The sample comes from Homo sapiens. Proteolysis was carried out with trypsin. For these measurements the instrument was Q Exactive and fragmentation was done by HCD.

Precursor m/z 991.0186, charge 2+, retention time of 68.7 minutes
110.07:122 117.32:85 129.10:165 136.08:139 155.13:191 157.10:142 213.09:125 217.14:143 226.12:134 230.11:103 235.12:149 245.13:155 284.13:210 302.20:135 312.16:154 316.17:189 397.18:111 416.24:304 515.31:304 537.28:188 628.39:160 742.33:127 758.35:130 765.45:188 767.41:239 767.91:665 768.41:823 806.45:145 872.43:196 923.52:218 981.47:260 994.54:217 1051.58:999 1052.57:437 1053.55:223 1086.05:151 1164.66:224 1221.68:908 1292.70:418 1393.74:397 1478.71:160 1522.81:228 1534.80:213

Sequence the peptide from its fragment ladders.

Charge 2+ and m/z 991.0186 put the neutral mass of the precursor at 1980.023 Da.

y ladder, read from the C-terminal end, beginning with water plus a proton (19.018):
y1 155.13: +136.11 = K(+8.01)
y2 302.20: +147.07 = F
y3 416.24: +114.04 = N
y4 515.31: +99.07 = V
y5 628.39: +113.08 = L/I
y6 765.45: +137.06 = H
y8 923.52: +158.07 = tentatively A + S, or G + T, order unknown
y9 994.54: +71.02 = A
y10 1051.58: +57.04 = G
y11 1164.66: +113.08 = L/I
y12 1221.68: +57.02 = G
y13 1292.70: +71.02 = A
y14 1393.74: +101.04 = T
From the last y ion to the intact peptide (MH+): 587.29 = an open gap

Combined: {587.29}TAGLGA{158.07}HLVNFK(+8.01). These steps give only the mass of each gap. Any L could be I.

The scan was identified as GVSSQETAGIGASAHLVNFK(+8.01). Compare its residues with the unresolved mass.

- GVSSQE: calculated 587.255, observed 587.29
- SA: calculated 158.069, observed 158.07
The whole peptide comes to 1980.016 Da, against 1980.023 measured.

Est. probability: 99%
Explained peaks: 1051.58 y(10) | 1221.68 y(12) | 1292.70 y(13) | 1393.74 y(14) | 416.24 y(3) | 515.31 y(4) | 1522.81 y(15) | 1164.66 y(11) | 923.52 y(8) | 994.54 y(9) | 155.13 y(1) | 765.45 y(6) | 129.10 a(2) | 628.39 y(5) | 157.10 b(2) | 302.20 y(2) | 226.12 b(3)-H2O | 742.33 b(8)-H2O | 110.07 immonium H | 230.11 internal TAG